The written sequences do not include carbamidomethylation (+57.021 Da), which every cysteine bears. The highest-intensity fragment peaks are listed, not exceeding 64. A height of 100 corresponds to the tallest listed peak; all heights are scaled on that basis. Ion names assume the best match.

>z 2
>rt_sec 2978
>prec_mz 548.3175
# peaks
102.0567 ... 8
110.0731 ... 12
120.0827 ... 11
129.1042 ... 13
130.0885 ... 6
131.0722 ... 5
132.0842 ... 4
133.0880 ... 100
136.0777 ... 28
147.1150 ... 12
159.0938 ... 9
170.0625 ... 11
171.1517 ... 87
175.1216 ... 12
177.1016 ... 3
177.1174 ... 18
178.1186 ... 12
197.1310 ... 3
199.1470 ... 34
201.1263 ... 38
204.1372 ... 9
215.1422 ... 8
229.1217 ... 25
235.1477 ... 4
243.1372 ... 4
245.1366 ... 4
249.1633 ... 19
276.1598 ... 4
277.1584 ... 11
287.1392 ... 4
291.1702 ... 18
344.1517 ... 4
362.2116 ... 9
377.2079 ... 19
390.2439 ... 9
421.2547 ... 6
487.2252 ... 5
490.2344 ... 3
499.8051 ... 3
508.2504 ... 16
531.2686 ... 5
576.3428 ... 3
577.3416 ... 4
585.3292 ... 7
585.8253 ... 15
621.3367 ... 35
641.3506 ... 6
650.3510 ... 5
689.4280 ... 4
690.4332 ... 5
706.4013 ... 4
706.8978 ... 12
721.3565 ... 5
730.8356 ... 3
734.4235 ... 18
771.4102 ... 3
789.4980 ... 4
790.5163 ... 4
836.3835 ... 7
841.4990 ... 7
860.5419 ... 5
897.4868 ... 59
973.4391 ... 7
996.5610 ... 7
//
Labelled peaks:
147.1150: y1
276.1598: y2
377.2079: y3
508.2504: y4
621.3367: y5
734.4235: y6
897.4868: y7
996.5610: y8
199.1470: b2
362.2116: b3
129.1042: y1-H2O
130.0885: y1-NH3
171.1517: a2
390.2439: internal YIL
102.0567: imm(E)
136.0777: imm(Y)
Sequence: VVYILMTEK
Chance of being right: 99%
Mods: none
Formula: C51H86N10O14S
Precursor mass error: +14.5 ppm
Matched intensity: 43%
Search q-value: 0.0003
From protein: DNA phosphorothioation-dependent restriction protein DptG (dptG, A0A1D2LJZ5)
Location: 236-244
Protein's organism: Brochothrix thermosphacta
Precursor neutral mass: 1094.620 Da
Order taken from the database: none

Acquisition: enzyme=trypsin. The measurements used Q Exactive HF-X as the mass spectrometer and HCD for fragmentation.